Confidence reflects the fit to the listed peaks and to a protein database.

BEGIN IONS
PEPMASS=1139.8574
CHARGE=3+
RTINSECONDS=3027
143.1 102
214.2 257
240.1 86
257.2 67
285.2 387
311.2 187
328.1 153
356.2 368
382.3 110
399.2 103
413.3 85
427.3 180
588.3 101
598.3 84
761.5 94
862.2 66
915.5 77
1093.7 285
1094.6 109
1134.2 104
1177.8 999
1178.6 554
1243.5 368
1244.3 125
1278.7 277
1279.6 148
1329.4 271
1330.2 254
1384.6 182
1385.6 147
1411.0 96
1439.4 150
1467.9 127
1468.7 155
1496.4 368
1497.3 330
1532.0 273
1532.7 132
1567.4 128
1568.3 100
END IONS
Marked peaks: y_6 588.3, y_13 1384.6, y_20++ 1093.7, y_22++ 1177.8, y_23++ 1243.5, y_24++ 1278.7, y_25++ 1329.4, y_26++ 1411.0, y_27++ 1439.4, y_28++ 1467.9, y_29++ 1496.4, y_30++ 1532.0, y_31++ 1567.4, b_2 143.1, b_3 214.2, b_4 285.2, b_5 356.2, b_6 427.3, b_9 598.3, b_12-H2O 915.5, a_4 257.2, a_6 399.2, y_14++ or b_10 761.5, precursor-H2O+++ 1134.2, y_13 isotope 1385.6
Plausible peptides:
* AAAAAAGGGYTAMPAPMSVYSHPAHAEQYPGGMAR: 90%
PTMs: none | Source protein: Forkhead box protein C1 (FOXC1, Q12948) | Residues: 28-62 | Measured neutral mass: 3416.550 Da

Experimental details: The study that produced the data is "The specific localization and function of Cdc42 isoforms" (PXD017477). The specimen is from Homo sapiens. Recorded for this sample: strain: HEK; material: cell lysate; extract: GFP-Trap immunoprecipitation, on-bead trypsin/LysC digest; time: 2 days after transfection. Cleavage enzyme: trypsin. MS instrument: Orbitrap Fusion | fragmentation: HCD. Low-resolution MS/MS; allow 0.5 m/z on fragment masses.